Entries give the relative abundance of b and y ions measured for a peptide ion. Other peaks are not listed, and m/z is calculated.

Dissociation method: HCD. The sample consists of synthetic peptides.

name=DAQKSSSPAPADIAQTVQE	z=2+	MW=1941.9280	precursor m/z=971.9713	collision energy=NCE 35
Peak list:
148.060(76) y1
187.071(206) b2
276.119(1000) y2
315.130(316) b3
375.187(175) y3
436.709(24) b9++
443.225(126) b4
476.235(89) y4
520.754(31) b11++
530.257(216) b5
578.267(215) b12++
604.294(81) y5
617.289(201) b6
634.810(89) b13++
670.328(103) b14++
675.331(39) y6
704.321(288) b7
784.881(43) b16++
801.374(36) b8
872.411(501) b9
898.445(19) b18++
969.464(40) b10
1040.501(105) b11
1071.532(65) y10
1155.528(302) b12
1239.622(48) y12
1268.612(95) b13
1339.649(86) b14
1467.707(16) b15

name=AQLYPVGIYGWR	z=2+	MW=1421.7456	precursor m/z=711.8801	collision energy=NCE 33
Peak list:
175.119(117) y1
200.103(948) b2
313.187(585) b3
361.198(14) y2
418.220(24) y3
474.259(134) y8++
476.250(35) b4
555.790(60) y9++
573.303(16) b5
581.283(68) y4
694.367(43) y5
751.389(172) y6
850.457(67) y7
947.510(1000) y8
1110.573(230) y9
1223.657(193) y10

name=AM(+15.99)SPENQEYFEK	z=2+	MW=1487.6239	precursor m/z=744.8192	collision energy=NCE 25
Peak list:
147.113(62) y1
219.080(598) b2
276.155(87) y2
306.112(440) b3
403.165(4) b4
423.224(177) y3
532.207(21) b5
586.287(135) y4
592.267(459) y9++
635.783(668) y10++
646.250(22) b6
709.301(68) y11++
715.330(103) y5
774.309(25) b7
843.388(82) y6
903.351(28) b8
957.431(159) y7
1066.415(46) b9
1086.474(82) y8
1183.527(1000) y9
1213.483(25) b10
1270.559(950) y10
1342.526(31) b11